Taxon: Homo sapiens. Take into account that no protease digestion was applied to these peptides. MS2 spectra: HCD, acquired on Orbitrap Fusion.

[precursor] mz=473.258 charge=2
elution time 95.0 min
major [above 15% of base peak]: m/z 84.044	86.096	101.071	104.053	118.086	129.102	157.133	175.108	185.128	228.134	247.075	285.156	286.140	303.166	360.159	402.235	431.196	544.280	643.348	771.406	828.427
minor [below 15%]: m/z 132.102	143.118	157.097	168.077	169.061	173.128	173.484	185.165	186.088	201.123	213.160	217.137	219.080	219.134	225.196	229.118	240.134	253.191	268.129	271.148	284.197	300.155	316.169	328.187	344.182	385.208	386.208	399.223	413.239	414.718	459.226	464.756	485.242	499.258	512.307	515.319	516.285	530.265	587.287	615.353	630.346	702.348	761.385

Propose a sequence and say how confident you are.
ALMDLVQGV
Probability: 0.99

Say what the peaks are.
84.044 = Q-NH3 immonium, 86.096 = L/I immonium, 101.071 = Q immonium, 104.053 = M immonium, 118.086 = y1+, 157.097 = y2-H2O+, 157.133 = a2+, 175.108 = y2+, 185.128 = b2+, 185.165 = int(LV-CO), 186.088 = int(QG), 201.123 = int(DL-CO), 213.160 = int(LV), 219.080 = int(MD-CO), 228.134 = int(VQ), 229.118 = int(DL), 247.075 = int(MD), 285.156 = y3-H2O+, 286.140 = y3-NH3+, 303.166 = y3+, 316.169 = b3+, 328.187 = int(DLV), 360.159 = int(LMD), 385.208 = y4-NH3+, 402.235 = y4+, 431.196 = b4+, 459.226 = int(MDLV), 515.319 = y5+, 516.285 = a5+, 544.280 = b5+, 615.353 = a6+, 630.346 = y6+, 643.348 = b6+, 761.385 = y7+, 771.406 = b7+, 828.427 = b8+

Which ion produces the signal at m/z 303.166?
m/z 303.166 is identified as y3+, representing the last 3 residues (QGV), charge 1+.

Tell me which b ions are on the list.
b2, b3, b4, b5, b6, b7 and b8.

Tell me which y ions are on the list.
y1, y2, y3, y4, y5, y6 and y7.

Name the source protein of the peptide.
All trans-polyprenyl-diphosphate synthase PDSS2 (PDSS2, Q86YH6), residues 218 to 226.